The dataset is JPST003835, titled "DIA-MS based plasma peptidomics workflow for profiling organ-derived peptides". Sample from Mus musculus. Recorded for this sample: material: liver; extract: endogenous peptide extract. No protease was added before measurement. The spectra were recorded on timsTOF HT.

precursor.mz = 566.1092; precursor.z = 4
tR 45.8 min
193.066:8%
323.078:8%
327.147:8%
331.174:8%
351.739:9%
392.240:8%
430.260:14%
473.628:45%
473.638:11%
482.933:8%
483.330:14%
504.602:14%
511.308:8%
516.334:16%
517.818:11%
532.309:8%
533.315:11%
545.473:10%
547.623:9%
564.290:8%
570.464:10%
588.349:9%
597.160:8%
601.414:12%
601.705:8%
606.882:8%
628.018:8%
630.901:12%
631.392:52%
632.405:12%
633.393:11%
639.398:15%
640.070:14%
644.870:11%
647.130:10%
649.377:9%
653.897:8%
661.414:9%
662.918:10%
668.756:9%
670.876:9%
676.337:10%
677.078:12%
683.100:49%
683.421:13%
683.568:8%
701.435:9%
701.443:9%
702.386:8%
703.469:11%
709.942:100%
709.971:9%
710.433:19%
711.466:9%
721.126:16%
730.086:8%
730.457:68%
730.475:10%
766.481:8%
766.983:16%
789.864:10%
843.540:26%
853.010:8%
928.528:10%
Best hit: TIIRFVLPLQDHTIKKLLL
Match probability: 90%
Competing matches: none found
Elemental formula: C108H185N27O25; Mass error: +1.9 ppm; Intensity explained: 41%; Backbone bonds with an ion: 6 of 18; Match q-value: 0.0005; Precursor neutral mass: 2260.408 Da; Stretches of unproven order: T1-I2, I3-F5, L9-D11, H12-L19
Matched peaks:
- y8++, 483.330
- y11++, 661.414
- y12++, 709.942
- y12+++, 473.628
- y13++, 766.481
- y17+++, 683.100
- b5, 631.392
- b6, 730.457
- b7, 843.540
- y12-NH3++, 701.435